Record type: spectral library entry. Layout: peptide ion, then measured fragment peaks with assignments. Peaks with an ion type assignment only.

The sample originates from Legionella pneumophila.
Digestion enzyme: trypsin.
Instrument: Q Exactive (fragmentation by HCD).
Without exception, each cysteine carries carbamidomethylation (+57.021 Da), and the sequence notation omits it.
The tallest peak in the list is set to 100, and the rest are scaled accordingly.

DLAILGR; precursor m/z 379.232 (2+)
157.133	6	internal LA-28
158.092	3	y1-17
175.119	9	y1
185.128	5	internal LA
201.123	100	a2
215.114	4	y2-17
229.118	34	b2
232.140	8	y2
298.212	1	internal LAI
300.155	12	b3
328.198	6	y3-17
345.224	28	y3
458.308	30	y4
512.319	1	y5-17
529.345	84	y5
ID confidence: high, 99%